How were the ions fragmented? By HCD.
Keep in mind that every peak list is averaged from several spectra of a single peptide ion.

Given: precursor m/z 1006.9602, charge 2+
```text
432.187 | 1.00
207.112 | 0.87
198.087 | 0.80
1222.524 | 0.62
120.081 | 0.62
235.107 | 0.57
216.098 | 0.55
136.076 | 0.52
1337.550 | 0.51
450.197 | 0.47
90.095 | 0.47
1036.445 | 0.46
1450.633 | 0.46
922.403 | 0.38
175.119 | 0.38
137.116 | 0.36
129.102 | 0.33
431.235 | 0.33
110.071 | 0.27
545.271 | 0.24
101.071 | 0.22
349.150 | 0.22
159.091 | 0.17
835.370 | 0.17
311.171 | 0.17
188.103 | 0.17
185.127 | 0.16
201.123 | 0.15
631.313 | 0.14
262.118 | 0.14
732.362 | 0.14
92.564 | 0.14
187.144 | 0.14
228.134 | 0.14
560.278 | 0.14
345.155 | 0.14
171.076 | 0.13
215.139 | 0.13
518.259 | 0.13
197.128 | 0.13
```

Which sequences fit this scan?
1. SFNTIIDWNSCTAEQQR (prob. 99%)

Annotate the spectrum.
101.071: Q immonium
120.081: F immonium
159.091: W immonium
175.119: y1
187.144: internal TI-28
188.103: internal NT-28
197.128: internal TI-18
198.087: internal NT-18
207.112: a2
215.139: internal TI
216.098: internal NT
235.107: b2
262.118: internal FN
349.150: b3
431.235: y3
432.187: b4-18
450.197: b4
545.271: b5-18
560.278: y4
631.313: y5
732.362: y6
835.370: y7
922.403: y8
1036.445: y9
1222.524: y10
1337.550: y11
1450.633: y12

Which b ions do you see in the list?
b2, b3 and b4.

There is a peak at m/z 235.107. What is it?
The ion at m/z 235.107 is b2, corresponding to the first 2 residues (SF), charge 1+.